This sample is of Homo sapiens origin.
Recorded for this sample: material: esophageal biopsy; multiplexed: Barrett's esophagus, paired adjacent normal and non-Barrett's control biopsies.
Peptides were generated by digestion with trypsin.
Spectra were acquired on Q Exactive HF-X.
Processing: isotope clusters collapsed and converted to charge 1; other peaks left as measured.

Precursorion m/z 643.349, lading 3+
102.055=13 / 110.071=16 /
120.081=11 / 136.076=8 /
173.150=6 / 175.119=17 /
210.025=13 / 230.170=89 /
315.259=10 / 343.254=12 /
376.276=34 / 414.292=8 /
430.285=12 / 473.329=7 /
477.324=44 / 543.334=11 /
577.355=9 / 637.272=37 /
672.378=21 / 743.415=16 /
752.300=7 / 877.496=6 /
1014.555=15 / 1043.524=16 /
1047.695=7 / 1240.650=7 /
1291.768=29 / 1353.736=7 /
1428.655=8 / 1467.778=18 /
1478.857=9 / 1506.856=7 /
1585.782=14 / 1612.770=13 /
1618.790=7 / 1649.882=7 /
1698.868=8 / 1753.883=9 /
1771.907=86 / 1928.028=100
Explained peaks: 175.119 -> y1, 637.272 -> y5, 752.300 -> y6, 1585.782 -> y11, 343.254 -> b1, 430.285 -> b2, 577.355 -> b3, 1047.695 -> b5, 1291.768 -> b7, 1506.856 -> b9, 315.259 -> a1, 1478.857 -> a9, 1928.028 -> parent, 102.055 -> imm E, 120.081 -> imm F, 230.170 -> tag ion
Top hit: [+229.1629]-LSFLK[+229.1629]EDSQSC[+57.0215]R [99%]
Elemental formula: C77[13C]8H140N20[15N]2O26S
Theoretical neutral mass: 1927.0239 Da
Matched intensity: 50%
Cleavages seen: 8 of 11
From protein: MMS19 nucleotide excision repair protein homolog (MMS19, Q96T76)
Location: 492-503
Species: Homo sapiens
Observed mass: 1927.025 Da
Order taken from the database: L4-K5, S8-Q9, S10-C11